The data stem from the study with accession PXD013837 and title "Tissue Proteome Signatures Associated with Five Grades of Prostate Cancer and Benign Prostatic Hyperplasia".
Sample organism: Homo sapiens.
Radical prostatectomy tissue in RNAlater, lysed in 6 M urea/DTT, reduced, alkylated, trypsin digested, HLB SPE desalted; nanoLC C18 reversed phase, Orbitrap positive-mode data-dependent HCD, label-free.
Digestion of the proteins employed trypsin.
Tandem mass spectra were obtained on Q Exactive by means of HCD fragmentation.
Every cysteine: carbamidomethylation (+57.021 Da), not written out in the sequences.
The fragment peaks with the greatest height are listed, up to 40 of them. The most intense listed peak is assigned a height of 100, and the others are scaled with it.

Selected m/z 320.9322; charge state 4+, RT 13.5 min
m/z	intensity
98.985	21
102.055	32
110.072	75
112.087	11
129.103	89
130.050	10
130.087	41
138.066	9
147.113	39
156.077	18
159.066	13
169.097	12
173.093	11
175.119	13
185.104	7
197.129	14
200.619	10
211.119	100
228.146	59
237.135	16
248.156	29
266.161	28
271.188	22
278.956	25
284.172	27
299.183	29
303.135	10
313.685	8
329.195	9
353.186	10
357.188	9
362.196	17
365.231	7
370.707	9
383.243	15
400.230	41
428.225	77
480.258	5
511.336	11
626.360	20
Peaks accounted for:
- y1, 147.113
- y2, 284.172
- y3, 383.243
- y4, 511.336
- y5, 626.360
- y5^2, 313.685
- y6^2, 370.707
- b2, 228.146
- b3, 299.183
- b4, 428.225
- y1-H2O, 129.103
- y1-NH3, 130.087
- y2-H2O, 266.161
- y3-H2O, 365.231
- y6-NH3^2, 362.196
- b2-NH3, 211.119
- a3, 271.188
- a4, 400.230
- internal VH, 237.135
- internal RAE, 357.188
- internal DKVH, 480.258
- imm E, 102.055
- imm H, 110.072
- imm R-NH3, 112.087
Top candidate: ARAELNDKVHK
Est. probability: 99%
Runners-up: nothing close
Error: +0.0 ppm
Backbone bonds with an ion: 9 of 10
Protein: Myosin-11 (MYH11, P35749)
Protein positions: 1274-1284
Observed mass: 1279.700 Da